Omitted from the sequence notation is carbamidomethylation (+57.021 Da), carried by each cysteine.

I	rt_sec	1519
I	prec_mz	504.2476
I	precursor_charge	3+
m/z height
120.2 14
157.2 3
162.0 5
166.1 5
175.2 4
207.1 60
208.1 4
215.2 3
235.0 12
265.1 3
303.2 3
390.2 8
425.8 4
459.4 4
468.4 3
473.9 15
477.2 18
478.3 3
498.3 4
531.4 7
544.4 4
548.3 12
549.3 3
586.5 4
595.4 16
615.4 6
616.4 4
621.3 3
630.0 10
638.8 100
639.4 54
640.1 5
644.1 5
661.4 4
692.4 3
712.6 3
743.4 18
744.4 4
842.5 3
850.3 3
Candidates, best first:
- SFSQDRELASSAGR - 99%
Molecular formula: C61H99N21O24
Calculated mass: 1509.7172 Da
Precursor mass error: +2.5 ppm
Backbone bonds with an ion: 10 of 13
Measured neutral mass: 1509.721 Da
Order taken from the database: Q4-D5, R6-E7, A12-G13
Peak identities: 120.2: immonium F; 157.2: y1-H2O; 175.2: y1; 207.1: a2; 215.2: y2-NH3; 235.0: b2; 303.2: y3; 390.2: y4; 425.8: b7(2+); 473.9: y9(2+); 477.2: y5; 478.3: y5+i; 548.3: y6; 549.3: y6+i; 595.4: y11(2+); 630.0: y12-H2O(2+); 638.8: y12(2+); 661.4: y7; 712.6: y13(2+); 850.3: b7

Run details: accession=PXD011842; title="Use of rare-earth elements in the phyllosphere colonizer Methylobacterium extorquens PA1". organism=Methylorubrum extorquens PA1. Sample conditions: strain: PA1; material: bacterial cells; setting: in planta (Arabidopsis thaliana phyllosphere). For digestion, trypsin was used. Acquisition: HCD on Orbitrap Fusion. Fragments were measured at unit resolution, so match them within 0.5 m/z.